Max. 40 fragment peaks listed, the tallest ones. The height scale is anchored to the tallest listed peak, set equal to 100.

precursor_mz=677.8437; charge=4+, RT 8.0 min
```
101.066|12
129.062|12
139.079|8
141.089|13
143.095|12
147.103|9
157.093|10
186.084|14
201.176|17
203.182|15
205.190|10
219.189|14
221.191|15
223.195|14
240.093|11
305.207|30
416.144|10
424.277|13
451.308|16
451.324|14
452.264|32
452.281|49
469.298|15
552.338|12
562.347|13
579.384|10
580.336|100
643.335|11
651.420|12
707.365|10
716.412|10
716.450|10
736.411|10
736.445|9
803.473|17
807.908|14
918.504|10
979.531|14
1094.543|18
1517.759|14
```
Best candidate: (+304.21)-FQVGQDDPSQQQQDSHQK(+304.21), 99%
Mods: an iTRAQ 8-plex tag on the N-terminus and an iTRAQ 8-plex tag on K18; Chemical formula: C100[13C]14H178N34[15N]2O40; Mass error: +1.7 ppm; Matched intensity: 50%; Cleavages seen: 9 of 17; Neutral mass: 2707.346 Da; Order taken from the database: V3-D6, S9-Q13, S15-H16
Assignments:
```
101.066|12 ?
129.062|12 ?
139.079|8 ?
141.089|13 ?
143.095|12 ?
147.103|9 ?
157.093|10 ?
186.084|14 ?
201.176|17 ?
203.182|15 ?
205.190|10 ?
219.189|14 ?
221.191|15 ?
223.195|14 ?
240.093|11 ?
305.207|30 ?
416.144|10 internal GQDD
424.277|13 ?
451.308|16 ?
451.324|14 y1
452.264|32 ?
452.281|49 b1
469.298|15 ?
552.338|12 a2
562.347|13 y2-NH3
579.384|10 y2
580.336|100 b2
643.335|11 y8-NH3++
651.420|12 a3
707.365|10 y9-NH3++
716.412|10 ?
716.450|10 ?
736.411|10 ?
736.445|9 ?
803.473|17 y4
807.908|14 y11++
918.504|10 y5
979.531|14 b6
1094.543|18 b7
1517.759|14 y10
```

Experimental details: Sample species: Arachis hypogaea. The sample: run type: fraction series; material: shell; extract: high-pH reversed-phase peptide fraction; itraq channels: mixed treatment conditions. Protease: trypsin. The measurements were made on TripleTOF 5600.